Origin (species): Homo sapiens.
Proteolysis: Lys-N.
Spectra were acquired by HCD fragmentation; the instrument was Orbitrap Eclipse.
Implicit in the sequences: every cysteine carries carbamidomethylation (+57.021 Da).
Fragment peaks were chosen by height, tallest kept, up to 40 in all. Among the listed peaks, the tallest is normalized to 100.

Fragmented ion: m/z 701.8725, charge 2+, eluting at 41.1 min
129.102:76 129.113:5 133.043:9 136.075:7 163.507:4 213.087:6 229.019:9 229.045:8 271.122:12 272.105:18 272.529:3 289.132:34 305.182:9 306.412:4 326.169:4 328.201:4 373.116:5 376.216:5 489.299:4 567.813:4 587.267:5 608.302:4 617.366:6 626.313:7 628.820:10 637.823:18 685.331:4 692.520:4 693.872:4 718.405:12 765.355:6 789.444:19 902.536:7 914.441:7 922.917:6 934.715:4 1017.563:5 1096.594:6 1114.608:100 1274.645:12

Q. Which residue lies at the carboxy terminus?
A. K = lysine.

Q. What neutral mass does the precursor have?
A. The expression (m/z − 1.00728) × 2 evaluates to 1401.730 Da.

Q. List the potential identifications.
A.
1. KCPDIATQLAGTK (prob. 99%)

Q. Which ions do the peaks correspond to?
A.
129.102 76 y1-H2O
129.113 5 ?
133.043 9 imm. C(cam)
136.075 7 ?
163.507 4 ?
213.087 6 internal-PD
229.019 9 ?
229.045 8 ?
271.122 12 b2-H2O
272.105 18 b2-NH3
272.529 3 ?
289.132 34 b2
305.182 9 y3
306.412 4 ?
326.169 4 internal-PDI
328.201 4 ?
373.116 5 internal-CPD
376.216 5 y4
489.299 4 y5
567.813 4 ?
587.267 5 ?
608.302 4 ?
617.366 6 y6
626.313 7 internal-PDIATQ
628.820 10 b12++
637.823 18 y12++
685.331 4 b6
692.520 4 ?
693.872 4 ?
718.405 12 y7
765.355 6 ?
789.444 19 y8
902.536 7 y9
914.441 7 b8
922.917 6 ?
934.715 4 ?
1017.563 5 y10
1096.594 6 y11-H2O
1114.608 100 y11
1274.645 12 y12

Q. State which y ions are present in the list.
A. y3, y4, y5, y6, y7, y8, y9, y10, y11 and y12.